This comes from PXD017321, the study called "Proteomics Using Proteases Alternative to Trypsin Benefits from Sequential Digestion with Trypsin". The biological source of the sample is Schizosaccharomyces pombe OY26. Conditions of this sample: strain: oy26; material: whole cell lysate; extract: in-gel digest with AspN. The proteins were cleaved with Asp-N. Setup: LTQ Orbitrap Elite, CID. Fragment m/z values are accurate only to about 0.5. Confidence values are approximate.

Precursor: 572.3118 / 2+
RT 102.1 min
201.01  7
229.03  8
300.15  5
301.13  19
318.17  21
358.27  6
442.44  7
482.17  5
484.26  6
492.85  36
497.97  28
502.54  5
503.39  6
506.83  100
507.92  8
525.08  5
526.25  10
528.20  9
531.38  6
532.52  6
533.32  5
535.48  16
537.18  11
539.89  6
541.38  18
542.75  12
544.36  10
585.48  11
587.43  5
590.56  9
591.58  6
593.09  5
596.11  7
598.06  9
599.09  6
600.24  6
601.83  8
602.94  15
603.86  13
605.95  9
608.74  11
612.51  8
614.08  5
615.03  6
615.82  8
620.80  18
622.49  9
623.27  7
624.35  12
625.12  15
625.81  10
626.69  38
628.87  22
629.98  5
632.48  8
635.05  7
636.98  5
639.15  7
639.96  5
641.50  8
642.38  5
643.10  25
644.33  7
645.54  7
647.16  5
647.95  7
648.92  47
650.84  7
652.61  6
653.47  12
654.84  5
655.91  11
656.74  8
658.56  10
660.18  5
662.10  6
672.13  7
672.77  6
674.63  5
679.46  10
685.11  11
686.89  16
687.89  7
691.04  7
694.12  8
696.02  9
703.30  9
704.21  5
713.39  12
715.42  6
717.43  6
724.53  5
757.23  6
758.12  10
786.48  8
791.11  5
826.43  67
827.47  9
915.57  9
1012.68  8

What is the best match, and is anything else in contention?
DLEARQLWL
Conf.: 99%

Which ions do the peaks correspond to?
318.17 y2+, 715.42 y5+, 786.48 y6+, 915.57 y7+, 229.03 b2+, 585.48 b5+, 713.39 b6+, 826.43 b7+, 506.83 b8++, 300.15 y2-H2O+, 827.47 b7+ isotope

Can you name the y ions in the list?
y2, y5, y6 and y7.

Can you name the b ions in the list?
b2, b5, b6, b7 and b8.

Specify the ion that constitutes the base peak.
The ion observed at m/z 506.83 is b8++. It represents the first 8 residues (DLEARQLW), charge 2+.

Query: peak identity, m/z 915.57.
m/z 915.57, ion y7+, the last 7 residues (EARQLWL), charge 1+.